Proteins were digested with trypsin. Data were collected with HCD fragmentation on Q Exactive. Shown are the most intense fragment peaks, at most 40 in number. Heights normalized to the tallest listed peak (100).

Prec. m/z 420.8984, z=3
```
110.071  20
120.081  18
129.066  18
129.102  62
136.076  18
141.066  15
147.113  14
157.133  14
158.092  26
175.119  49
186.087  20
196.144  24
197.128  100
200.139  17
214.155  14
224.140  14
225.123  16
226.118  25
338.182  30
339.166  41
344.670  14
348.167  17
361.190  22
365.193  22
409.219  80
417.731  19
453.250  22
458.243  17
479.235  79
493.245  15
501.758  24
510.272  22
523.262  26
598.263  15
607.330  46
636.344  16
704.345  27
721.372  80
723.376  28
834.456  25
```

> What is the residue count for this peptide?
Its length is 10 residues.

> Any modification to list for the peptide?
Yes, oxidation to kynurenine on W9.

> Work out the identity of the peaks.
158.092 y1-NH3, 175.119 y1, 186.087 internal-NA, 214.155 a2, 224.140 b2-H2O, 225.123 b2-NH3, 338.182 b3-H2O, 339.166 b3-NH3, 348.167 y2-NH3, 361.190 y5^2, 365.193 y2, 409.219 b4-H2O, 417.731 y6^2, 453.250 y7^2, 479.235 y3, 501.758 y8-NH3^2, 510.272 y8^2, 607.330 y4, 636.344 b6-H2O, 704.345 y5-NH3, 721.372 y5, 834.456 y6

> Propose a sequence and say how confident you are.
1) QLNALNKNW(kyn)R | fairly confident